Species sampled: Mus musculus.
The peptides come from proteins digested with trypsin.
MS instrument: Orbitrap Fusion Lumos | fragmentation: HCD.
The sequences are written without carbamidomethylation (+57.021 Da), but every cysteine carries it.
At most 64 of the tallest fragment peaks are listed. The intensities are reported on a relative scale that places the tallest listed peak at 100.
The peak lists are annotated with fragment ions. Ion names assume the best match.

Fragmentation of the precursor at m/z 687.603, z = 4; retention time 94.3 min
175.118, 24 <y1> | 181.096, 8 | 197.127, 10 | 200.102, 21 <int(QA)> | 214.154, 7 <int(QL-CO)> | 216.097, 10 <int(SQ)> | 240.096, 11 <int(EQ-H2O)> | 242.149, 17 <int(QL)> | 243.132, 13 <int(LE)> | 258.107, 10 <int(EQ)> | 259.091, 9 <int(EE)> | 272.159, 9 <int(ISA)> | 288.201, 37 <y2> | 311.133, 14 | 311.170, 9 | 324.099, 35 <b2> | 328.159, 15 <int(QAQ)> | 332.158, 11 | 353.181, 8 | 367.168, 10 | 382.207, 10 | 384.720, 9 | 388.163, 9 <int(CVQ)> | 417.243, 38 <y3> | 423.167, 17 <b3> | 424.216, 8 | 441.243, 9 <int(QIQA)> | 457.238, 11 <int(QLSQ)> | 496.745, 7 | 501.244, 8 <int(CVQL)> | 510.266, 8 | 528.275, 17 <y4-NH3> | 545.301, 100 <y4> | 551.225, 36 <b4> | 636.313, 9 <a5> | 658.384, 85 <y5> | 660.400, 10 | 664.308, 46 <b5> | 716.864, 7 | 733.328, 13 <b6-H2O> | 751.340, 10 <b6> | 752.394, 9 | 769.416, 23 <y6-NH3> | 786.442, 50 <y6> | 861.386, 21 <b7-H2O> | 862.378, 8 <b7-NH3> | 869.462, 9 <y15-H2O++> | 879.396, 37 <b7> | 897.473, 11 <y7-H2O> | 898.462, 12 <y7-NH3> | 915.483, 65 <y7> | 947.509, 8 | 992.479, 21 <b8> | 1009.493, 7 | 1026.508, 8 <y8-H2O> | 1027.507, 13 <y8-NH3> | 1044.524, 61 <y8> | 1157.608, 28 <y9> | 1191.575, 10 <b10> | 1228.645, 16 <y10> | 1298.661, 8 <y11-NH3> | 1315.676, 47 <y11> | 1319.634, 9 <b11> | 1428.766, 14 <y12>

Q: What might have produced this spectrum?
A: YCVQLSQIQAQISALEEQLQQ(deam)IR (secure)

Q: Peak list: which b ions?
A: b2, b3, b4, b5, b6, b7, b8, b10 and b11.

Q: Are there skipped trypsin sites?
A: No missed sites.

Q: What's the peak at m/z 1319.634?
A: At m/z 1319.634 the ion is b11, which denotes the first 11 residues (YCVQLSQIQAQ), charge 1+.